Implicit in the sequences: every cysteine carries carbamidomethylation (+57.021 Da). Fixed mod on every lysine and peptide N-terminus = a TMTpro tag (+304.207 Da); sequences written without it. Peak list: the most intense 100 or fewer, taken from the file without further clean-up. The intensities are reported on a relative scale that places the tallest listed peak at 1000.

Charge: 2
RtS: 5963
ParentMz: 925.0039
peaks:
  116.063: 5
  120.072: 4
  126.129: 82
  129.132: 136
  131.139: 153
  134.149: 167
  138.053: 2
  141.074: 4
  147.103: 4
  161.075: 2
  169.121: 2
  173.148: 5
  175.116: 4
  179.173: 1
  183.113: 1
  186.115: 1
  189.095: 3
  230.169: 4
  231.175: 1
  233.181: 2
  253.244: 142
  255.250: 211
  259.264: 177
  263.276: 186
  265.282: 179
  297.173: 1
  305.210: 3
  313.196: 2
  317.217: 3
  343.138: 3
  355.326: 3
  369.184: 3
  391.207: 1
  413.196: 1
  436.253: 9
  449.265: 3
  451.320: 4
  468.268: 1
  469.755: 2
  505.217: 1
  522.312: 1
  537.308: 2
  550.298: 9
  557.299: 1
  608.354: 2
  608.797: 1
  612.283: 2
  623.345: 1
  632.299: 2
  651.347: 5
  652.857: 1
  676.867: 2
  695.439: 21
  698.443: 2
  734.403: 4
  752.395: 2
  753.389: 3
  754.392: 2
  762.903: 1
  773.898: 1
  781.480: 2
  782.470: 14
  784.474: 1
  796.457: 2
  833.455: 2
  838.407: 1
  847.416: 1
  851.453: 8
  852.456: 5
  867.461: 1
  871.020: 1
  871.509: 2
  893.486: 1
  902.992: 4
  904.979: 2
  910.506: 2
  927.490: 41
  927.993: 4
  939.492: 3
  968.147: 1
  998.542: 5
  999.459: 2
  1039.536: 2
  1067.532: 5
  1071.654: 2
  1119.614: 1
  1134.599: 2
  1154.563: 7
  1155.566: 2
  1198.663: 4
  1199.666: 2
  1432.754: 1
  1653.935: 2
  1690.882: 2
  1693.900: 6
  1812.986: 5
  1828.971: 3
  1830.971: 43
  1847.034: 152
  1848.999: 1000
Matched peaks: 451.320 = y_1; 695.439 = y_3; 782.470 = y_4; 998.542 = y_6; 1198.663 = y_8; 436.253 = b_1; 550.298 = b_2; 651.347 = b_3; 752.395 = b_4; 851.453 = b_5; 1067.532 = b_7; 1154.563 = b_8; 833.455 = b_5-H2O; 522.312 = a_2; 623.345 = a_3; 1039.536 = a_7; 1848.999 = p; 126.129 = reporter; 129.132 = reporter; 131.139 = reporter; 134.149 = reporter; 852.456 = b_5 iso1; 1155.566 = b_8 iso1; 1199.666 = y_8 iso1
Peptide call: MNTTVSESPFK
Estimated confidence: about even, 60%
Runners-up: none of these (about even, 40%)
Neutral mass: 1847.993 Da

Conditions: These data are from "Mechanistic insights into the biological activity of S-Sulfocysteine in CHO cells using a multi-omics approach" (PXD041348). Species of origin: Cricetulus griseus. Sample details: run type: fraction series; strain: CHO-K1 GS; material: cells; extract: tryptic peptides, high pH reversed-phase fraction; fraction: fraction 3. The sample was digested using trypsin. Acquisition instrument: timsTOF Pro.